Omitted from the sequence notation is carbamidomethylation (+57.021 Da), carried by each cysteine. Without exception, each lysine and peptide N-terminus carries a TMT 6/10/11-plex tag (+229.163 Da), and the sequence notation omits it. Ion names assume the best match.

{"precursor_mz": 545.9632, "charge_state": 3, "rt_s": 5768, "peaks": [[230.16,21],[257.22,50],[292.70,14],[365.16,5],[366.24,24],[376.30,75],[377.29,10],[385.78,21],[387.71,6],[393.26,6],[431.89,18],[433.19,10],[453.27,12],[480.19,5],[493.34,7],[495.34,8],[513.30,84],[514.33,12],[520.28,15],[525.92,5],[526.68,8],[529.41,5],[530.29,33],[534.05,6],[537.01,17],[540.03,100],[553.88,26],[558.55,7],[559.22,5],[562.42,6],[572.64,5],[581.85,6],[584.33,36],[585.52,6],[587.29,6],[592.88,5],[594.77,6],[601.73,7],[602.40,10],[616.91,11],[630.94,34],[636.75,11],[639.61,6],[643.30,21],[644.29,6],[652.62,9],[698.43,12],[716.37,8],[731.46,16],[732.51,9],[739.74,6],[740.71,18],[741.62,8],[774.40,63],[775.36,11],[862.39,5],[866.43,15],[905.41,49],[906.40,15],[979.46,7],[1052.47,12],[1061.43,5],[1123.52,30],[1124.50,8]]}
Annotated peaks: y1 +K at 376.30 | y2 +H at 513.30 | y2^2 at 257.22 | y3 +A at 584.33 | y3^2 at 292.70 | y4 +F at 731.46 | y4^2 at 366.24 | y5 +M at 862.39 | y5^2 at 431.89 | y7^2 +LM at 553.88 | b3 +NAD at 530.29 | b4 +L at 643.30 | b5 +M at 774.40 | b5^2 at 387.71 | b6 +M at 905.41 | b6^2 at 453.27 | b7 +F at 1052.47 | b7^2 at 526.68 | b8 +A at 1123.52 | b8^2 at 562.42 | b9^2 +H at 630.94 | y2-18 at 495.34 | y8-18^2 at 602.40 | prec-18^3 at 540.03 | y1 isotope at 377.29 | y2 isotope at 514.33 | y3 isotope at 585.52 | b4 isotope at 644.29 | y4 isotope at 732.51 | b5 isotope at 775.36 | b6 isotope at 906.40 | b8 isotope at 1124.50
Peptide call: NADLMMFAHK
Match probability: 99%
Modifications: only the fixed ones; Chemical formula: C67[13C]8H120N16[15N]2O18S2; Theoretical neutral mass: 1634.8678 Da; Precursor error: -0.0 ppm; Share of listed intensity explained: 74%; Bonds covered: 7 of 9; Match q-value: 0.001; From protein: Laminin subunit alpha-2 (LAMA2, P24043); Species: Homo sapiens; Precursor neutral mass: 1634.868 Da; Cleavage: one end was not made by the enzyme

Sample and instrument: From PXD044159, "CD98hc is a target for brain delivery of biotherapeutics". Source organism: Homo sapiens. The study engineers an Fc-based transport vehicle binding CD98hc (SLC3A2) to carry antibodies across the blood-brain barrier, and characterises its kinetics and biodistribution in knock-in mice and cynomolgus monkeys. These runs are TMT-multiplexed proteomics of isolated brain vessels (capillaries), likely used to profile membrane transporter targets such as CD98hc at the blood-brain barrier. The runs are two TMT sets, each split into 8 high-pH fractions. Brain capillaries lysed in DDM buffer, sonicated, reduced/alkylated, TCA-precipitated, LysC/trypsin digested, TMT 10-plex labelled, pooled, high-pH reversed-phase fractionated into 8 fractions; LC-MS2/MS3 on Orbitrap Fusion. The enzyme used for digestion was trypsin. Note that the data were acquired on Orbitrap Fusion with CID fragmentation. Fragments were measured at unit resolution, so match them within 0.5 m/z.